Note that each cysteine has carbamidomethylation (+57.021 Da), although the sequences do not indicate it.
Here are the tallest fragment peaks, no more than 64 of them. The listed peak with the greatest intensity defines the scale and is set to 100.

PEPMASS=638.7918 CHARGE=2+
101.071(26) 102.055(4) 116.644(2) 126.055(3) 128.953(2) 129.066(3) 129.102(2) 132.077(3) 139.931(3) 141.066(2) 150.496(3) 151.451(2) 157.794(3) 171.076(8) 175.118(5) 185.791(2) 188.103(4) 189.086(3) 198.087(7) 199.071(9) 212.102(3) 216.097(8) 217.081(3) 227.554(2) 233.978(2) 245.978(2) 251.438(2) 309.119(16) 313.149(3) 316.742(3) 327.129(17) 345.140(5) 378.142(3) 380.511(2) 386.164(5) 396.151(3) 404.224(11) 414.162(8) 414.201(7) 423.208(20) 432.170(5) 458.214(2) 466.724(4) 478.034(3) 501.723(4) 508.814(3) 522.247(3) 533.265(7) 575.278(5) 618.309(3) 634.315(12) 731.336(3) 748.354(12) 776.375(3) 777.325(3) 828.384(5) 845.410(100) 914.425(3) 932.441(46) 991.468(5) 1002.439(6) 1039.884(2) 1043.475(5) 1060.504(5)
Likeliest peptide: ESQSPNTETQR
Posterior probability: 99%
Modified residues: none | Matched intensity: 75% | Backbone bonds with an ion: 8 of 10 | Precursor neutral mass: 1275.569 Da | Order not fixed by the main ion series: E1-S2, T9-Q10
Peak assignments:
101.071(26)(Imm-Q) 102.055(4)(a1) 116.644(2)(unassigned) 126.055(3)(unassigned) 128.953(2)(unassigned) 129.066(3)(unassigned) 129.102(2)(unassigned) 132.077(3)(unassigned) 139.931(3)(unassigned) 141.066(2)(unassigned) 150.496(3)(unassigned) 151.451(2)(unassigned) 157.794(3)(unassigned) 171.076(8)(unassigned) 175.118(5)(y1) 185.791(2)(unassigned) 188.103(4)(internal SQ-CO) 189.086(3)(a2) 198.087(7)(internal SQ-H2O) 199.071(9)(b2-H2O) 212.102(3)(internal PN) 216.097(8)(internal SQ) 217.081(3)(b2) 227.554(2)(unassigned) 233.978(2)(unassigned) 245.978(2)(unassigned) 251.438(2)(unassigned) 309.119(16)(unassigned) 313.149(3)(internal QSP) 316.742(3)(unassigned) 327.129(17)(b3-H2O) 345.140(5)(b3) 378.142(3)(unassigned) 380.511(2)(unassigned) 386.164(5)(unassigned) 396.151(3)(unassigned) 404.224(11)(y3) 414.162(8)(b4-H2O) 414.201(7)(y7-H2O²⁺) 423.208(20)(y7²⁺) 432.170(5)(b4) 458.214(2)(y8-NH3²⁺) 466.724(4)(y8²⁺) 478.034(3)(unassigned) 501.723(4)(unassigned) 508.814(3)(unassigned) 522.247(3)(unassigned) 533.265(7)(y4) 575.278(5)(unassigned) 618.309(3)(unassigned) 634.315(12)(y5) 731.336(3)(y6-NH3) 748.354(12)(y6) 776.375(3)(unassigned) 777.325(3)(unassigned) 828.384(5)(y7-NH3) 845.410(100)(y7) 914.425(3)(y8-H2O) 932.441(46)(y8) 991.468(5)(unassigned) 1002.439(6)(unassigned) 1039.884(2)(unassigned) 1043.475(5)(y9-NH3) 1060.504(5)(y9)

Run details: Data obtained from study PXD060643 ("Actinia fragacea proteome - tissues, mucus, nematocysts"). Species of origin: Actinia fragacea. Sample conditions: material: nematocysts; extract: SDT buffer protein extract, trypsin digest. Cleavage enzyme: trypsin. Source instrument: Q Exactive HF.